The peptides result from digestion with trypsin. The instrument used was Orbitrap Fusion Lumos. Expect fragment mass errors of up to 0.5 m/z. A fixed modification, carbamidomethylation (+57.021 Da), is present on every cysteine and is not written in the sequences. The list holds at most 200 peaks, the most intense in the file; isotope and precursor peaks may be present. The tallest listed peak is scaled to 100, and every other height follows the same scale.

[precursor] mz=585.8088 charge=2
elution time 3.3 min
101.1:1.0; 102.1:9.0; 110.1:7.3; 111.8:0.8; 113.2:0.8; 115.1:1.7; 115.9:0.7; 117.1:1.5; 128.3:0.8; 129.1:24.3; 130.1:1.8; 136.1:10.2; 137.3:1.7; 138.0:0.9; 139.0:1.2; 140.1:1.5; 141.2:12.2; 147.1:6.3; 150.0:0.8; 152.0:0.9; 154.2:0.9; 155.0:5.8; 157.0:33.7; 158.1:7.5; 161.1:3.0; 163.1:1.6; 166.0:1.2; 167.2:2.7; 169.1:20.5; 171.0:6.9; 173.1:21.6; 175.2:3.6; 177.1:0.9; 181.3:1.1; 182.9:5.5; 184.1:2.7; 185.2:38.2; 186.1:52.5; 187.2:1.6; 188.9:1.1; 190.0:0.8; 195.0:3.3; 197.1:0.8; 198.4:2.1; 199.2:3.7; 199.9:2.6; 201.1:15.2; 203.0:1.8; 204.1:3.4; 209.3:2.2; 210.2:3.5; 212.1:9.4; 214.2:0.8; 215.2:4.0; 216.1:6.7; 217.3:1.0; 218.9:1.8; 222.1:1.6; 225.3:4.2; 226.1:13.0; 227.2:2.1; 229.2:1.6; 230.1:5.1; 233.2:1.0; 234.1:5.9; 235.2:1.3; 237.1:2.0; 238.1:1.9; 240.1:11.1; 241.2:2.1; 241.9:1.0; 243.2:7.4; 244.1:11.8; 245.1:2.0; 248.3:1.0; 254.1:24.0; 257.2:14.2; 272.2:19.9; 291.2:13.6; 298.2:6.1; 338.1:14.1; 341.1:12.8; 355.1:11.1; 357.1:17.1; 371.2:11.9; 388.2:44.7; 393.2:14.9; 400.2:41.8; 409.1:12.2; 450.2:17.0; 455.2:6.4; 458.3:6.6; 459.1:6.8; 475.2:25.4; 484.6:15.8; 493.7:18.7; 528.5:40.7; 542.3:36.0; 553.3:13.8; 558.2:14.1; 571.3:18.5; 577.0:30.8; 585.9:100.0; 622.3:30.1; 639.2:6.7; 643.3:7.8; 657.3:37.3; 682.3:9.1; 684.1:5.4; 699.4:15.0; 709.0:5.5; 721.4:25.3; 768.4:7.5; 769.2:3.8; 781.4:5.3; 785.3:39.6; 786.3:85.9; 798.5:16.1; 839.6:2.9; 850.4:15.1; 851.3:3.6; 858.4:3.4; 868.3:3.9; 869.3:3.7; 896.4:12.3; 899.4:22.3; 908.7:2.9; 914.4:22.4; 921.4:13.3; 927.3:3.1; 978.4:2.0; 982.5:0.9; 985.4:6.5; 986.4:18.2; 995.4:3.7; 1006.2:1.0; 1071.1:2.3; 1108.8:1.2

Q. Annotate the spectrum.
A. 175.2 -> y1 +R, 400.2 -> y3 +PQ, 528.5 -> y4 +K, 657.3 -> y5 +E, 786.3 -> y6 +E, 899.4 -> y7 +I, 450.2 -> y7^2, 986.4 -> y8 +S, 493.7 -> y8^2, 542.3 -> y9^2 +P, 185.2 -> b2 +SP, 272.2 -> b3 +S, 643.3 -> b6 +IEE, 768.4 -> y6-H2O, 167.2 -> b2-H2O, 254.1 -> b3-H2O, 850.4 -> b8-H2O, 978.4 -> b9-H2O, 157.0 -> a2, 244.1 -> a3, 357.1 -> a4, 577.0 -> parent-H2O^2, 769.2 -> y6-H2O+i

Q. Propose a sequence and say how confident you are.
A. {"SPSIEEKPQR": "99%"}

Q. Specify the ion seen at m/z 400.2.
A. The ion y3 gives the peak at m/z 400.2; it corresponds to the last 3 residues (PQR), charge 1+.